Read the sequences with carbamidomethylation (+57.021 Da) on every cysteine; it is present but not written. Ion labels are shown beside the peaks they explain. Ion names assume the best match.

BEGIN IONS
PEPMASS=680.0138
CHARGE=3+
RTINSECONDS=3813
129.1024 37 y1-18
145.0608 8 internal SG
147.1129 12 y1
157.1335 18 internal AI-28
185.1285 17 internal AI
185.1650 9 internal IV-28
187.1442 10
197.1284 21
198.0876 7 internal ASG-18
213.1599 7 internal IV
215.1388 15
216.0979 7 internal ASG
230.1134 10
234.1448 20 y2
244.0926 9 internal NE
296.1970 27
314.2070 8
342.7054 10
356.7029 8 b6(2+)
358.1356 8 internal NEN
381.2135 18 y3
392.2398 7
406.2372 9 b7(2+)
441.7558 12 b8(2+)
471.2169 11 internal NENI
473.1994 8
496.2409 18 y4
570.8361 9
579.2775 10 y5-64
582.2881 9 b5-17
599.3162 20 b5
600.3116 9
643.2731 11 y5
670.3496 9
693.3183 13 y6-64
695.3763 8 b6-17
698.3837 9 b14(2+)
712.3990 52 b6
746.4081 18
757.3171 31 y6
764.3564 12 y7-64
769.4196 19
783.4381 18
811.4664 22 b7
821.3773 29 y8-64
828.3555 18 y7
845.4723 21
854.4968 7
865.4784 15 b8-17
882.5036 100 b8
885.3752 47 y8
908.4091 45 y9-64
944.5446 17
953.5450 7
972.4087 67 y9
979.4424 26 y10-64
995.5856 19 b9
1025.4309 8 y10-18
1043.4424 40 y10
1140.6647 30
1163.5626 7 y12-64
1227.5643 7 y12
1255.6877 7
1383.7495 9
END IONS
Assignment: IKNENIVAIASGANM(ox)DFSK (confidence 99%)
Mods: oxidation on M15
Molecular formula: C87H144N24O30S
Intensity explained: 74%
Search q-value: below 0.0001
Observed mass: 2037.020 Da
Residues the ladder does not order: I1-N5
Likely co-fragmented peptide: ITVITQGADPVVVAEDGKVK (3+), giving b2 = 215.1388, b3 = 314.2070, y7 = 746.4081, y8 = 845.4723, y9 = 944.5446, y11 = 1140.6647, y12 = 1255.6877, y14 = 1383.7495

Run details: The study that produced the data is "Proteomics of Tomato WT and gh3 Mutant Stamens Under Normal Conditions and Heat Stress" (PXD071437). Sample source (organism): Solanum lycopersicum. Sample conditions: strain: Micro-Tom; material: stamens from 10 mm floral buds. Protease used: trypsin. The mass spectrometer used for acquisition was Q Exactive.